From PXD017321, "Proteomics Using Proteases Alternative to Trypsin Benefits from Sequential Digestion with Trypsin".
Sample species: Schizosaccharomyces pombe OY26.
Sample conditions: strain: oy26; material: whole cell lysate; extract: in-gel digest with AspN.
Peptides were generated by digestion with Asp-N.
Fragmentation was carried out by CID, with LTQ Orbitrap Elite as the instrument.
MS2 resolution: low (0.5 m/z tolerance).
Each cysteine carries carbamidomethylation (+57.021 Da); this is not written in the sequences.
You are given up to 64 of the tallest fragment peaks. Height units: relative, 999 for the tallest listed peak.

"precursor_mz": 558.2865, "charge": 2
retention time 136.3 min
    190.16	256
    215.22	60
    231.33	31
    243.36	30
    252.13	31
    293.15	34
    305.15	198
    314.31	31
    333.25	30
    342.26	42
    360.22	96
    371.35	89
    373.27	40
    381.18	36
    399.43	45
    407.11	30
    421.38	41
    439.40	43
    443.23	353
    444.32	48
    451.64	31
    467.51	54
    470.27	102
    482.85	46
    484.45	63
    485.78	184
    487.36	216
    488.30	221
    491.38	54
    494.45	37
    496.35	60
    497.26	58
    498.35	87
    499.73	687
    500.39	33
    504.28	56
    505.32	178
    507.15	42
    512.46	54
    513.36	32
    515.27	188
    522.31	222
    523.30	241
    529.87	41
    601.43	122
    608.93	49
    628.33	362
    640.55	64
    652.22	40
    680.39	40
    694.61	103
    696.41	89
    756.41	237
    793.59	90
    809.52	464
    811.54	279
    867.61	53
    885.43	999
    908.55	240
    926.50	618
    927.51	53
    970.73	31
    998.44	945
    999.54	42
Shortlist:
1) [Acetyl]-M[Oxidation]DPILQELV | firm
Mods: acetylation on the N-terminus and oxidation on M1
Theoretical neutral mass: 1114.5580 Da
Explained intensity: 55%
Bonds covered: 7 of 8
Species: Schizosaccharomyces pombe
Annotation: 190.16 -> b1+ | 231.33 -> y2+ | 305.15 -> b2+ | 342.26 -> y3-H2O+ | 360.22 -> y3+ | 470.27 -> y4-H2O+ | 488.30 -> y4+ | 515.27 -> b4+ | 601.43 -> y5+ | 628.33 -> b5+ | 696.41 -> y6-H2O+ | 756.41 -> b6+ | 793.59 -> y7-H2O+ | 811.54 -> y7+ | 885.43 -> b7+ | 908.55 -> y8-H2O+ | 926.50 -> y8+ | 927.51 -> y8+ M+1 | 998.44 -> b8+ | 999.54 -> b8+ M+1